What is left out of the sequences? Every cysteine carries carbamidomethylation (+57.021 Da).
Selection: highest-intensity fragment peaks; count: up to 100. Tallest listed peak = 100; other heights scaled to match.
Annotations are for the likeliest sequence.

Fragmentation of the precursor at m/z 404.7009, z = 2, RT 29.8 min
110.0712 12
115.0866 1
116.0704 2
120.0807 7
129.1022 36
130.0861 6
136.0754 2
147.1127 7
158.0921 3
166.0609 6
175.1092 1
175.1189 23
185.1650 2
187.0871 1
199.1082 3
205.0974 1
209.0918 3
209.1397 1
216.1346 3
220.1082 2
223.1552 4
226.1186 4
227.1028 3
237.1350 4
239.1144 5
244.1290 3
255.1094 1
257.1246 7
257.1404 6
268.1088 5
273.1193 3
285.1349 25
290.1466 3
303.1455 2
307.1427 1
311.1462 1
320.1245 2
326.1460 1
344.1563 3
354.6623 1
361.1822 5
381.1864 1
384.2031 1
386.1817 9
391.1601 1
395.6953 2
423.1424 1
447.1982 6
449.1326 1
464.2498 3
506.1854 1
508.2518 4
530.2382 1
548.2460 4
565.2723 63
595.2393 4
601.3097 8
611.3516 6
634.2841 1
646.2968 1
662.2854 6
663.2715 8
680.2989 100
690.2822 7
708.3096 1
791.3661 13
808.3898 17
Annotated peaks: immonium F (120.0807) | y(1)-NH3 (158.0921) | y(1) (175.1189) | int(GF) (205.0974) | a(2) (216.1346) | b(2)-H2O (226.1186) | b(2)-NH3 (227.1028) | b(2) (244.1290) | y(2)-NH3 (273.1193) | y(2) (290.1466) | int(DGF) (320.1245) | y(3)-NH3 (344.1563) | y(3) (361.1822) | int(DGFA) (391.1601) | parent-H2O²⁺ (395.6953) | y(4) (508.2518) | y(5)-NH3 (548.2460) | y(5) (565.2723) | b(6) (634.2841) | y(6)-H2O (662.2854) | y(6)-NH3 (663.2715) | y(6) (680.2989) | parent (808.3898)
Peptide: KDGFADR
Confidence in the match: very strong, 99%
Modified residues: none
Formula: C34H53N11O12
Precursor mass error: -0.3 ppm
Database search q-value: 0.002
Residues the ladder does not order: none

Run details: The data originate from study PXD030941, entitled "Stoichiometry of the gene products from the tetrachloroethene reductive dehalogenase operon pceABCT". Proteolysis was carried out with trypsin. Spectrometer: Orbitrap Exploris 480.